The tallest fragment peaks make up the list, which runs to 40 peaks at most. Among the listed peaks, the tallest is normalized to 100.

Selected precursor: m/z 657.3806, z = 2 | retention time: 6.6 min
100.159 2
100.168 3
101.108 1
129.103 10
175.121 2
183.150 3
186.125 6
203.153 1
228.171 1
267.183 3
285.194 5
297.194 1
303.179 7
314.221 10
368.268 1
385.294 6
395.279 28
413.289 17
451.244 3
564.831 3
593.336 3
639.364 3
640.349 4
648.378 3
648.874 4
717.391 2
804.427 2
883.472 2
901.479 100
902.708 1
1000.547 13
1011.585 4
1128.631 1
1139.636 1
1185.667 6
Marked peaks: a1 (101.108) | y1 (175.121) | b2 (186.125) | KV internal (228.171) | GKV internal (285.194) | b3-NH3 (297.194) | y2 (303.179) | b3 (314.221) | a4 (385.294) | b4-H2O (395.279) | b4 (413.289) | y8++ (451.244) | y10++ (564.831) | y11++ (593.336) | precursor-H2O++ (648.378) | precursor-NH3++ (648.874) | y6 (717.391) | y7 (804.427) | y8-H2O (883.472) | y8 (901.479) | y9 (1000.547) | b10 (1011.585) | y11 (1185.667)
What it could be:
1) KGKVPSSVVEQR | probable
PTMs: none
Explained intensity: 87%
Backbone bonds with an ion: 8 of 11
Residues whose order the peaks leave open: S7-E10

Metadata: Mid-exponential cells pelleted, sonicated, reduced (DTT), urea-denatured, acrylamide-alkylated, protein aggregation capture on magnetic beads, on-bead trypsin digestion, C8 cleanup; label-free nLC-MS/MS on Orbitrap Exploris 480. Experimental condition: material: cells; genotype: wild type; treatment: electron donor: ethanol; dose: 20 mM; medium: sulfate basal medium with cobalt and vitamin B12; time: mid-exponential phase. Protease: trypsin. Run on Orbitrap Exploris 480, fragmented with HCD.